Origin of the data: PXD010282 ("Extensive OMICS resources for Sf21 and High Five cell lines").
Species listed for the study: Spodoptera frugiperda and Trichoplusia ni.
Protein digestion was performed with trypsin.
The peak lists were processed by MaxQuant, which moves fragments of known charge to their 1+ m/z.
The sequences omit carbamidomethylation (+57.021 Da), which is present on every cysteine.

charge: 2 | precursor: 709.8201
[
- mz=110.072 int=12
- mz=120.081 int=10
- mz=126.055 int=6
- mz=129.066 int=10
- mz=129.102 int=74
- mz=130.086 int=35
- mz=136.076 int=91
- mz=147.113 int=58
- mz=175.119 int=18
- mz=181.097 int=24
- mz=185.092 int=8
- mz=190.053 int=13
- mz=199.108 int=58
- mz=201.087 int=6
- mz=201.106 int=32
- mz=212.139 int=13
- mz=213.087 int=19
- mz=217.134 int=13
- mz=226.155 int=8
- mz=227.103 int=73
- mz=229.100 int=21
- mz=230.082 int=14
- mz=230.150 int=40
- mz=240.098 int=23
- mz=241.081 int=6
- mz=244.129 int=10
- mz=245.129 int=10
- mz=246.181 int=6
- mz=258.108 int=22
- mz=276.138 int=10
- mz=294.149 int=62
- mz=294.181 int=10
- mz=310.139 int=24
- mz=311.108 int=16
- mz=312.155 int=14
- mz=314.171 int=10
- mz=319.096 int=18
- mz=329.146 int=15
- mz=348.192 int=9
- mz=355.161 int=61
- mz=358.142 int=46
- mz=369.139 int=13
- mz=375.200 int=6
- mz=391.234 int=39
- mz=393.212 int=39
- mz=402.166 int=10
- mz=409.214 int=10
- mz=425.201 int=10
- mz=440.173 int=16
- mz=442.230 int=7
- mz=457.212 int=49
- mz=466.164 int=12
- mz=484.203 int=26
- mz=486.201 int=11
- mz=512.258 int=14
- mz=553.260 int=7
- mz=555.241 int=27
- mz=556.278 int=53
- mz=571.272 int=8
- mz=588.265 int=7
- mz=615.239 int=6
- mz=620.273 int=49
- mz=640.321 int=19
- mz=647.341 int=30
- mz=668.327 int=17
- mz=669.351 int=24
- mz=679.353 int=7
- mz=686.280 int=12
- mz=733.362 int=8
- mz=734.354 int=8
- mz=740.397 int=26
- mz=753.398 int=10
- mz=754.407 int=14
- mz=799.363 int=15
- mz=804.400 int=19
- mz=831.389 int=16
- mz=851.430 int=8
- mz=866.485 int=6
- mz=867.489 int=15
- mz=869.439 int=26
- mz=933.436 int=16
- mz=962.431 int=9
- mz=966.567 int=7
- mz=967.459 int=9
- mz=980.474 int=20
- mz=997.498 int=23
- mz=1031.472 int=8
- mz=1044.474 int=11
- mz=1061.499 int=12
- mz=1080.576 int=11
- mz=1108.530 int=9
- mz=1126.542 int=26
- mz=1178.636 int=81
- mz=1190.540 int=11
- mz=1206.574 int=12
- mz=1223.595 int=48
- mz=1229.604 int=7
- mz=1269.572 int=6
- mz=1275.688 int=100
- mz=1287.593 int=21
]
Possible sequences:
1) MPEQEAIYYM[+15.9949]K (99%)
Chemical formula: C63H95N13O20S2
Precursor error: -0.1 ppm
Cleavages seen: 10 of 10
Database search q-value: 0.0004
Stretches of unproven order: none
Marked peaks: 147.113 -> y1, 294.149 -> y2, 457.212 -> y3, 620.273 -> y4, 733.362 -> y5, 804.400 -> y6, 933.436 -> y7, 1061.499 -> y8, 1190.540 -> y9, 1287.593 -> y10, 229.100 -> b2, 358.142 -> b3, 486.201 -> b4, 615.239 -> b5, 686.280 -> b6, 799.363 -> b7, 962.431 -> b8, 129.102 -> y1-H2O, 130.086 -> y1-NH3, 230.150 -> y2-CH4SO, 276.138 -> y2-H2O, 393.212 -> y3-CH4SO, 556.278 -> y4-CH4SO, 740.397 -> y6-CH4SO, 869.439 -> y7-CH4SO, 997.498 -> y8-CH4SO, 1044.474 -> y8-NH3, 1126.542 -> y9-CH4SO, 1223.595 -> y10-CH4SO, 1269.572 -> y10-H2O, 201.106 -> a2, 314.171 -> internal-EAI, 329.146 -> internal-QEA, 348.192 -> internal-AIY, 355.161 -> internal-PEQ, 442.230 -> internal-QEAI, 484.203 -> internal-PEQE, 555.241 -> internal-PEQEA, 668.327 -> internal-PEQEAI, 136.076 -> imm. Y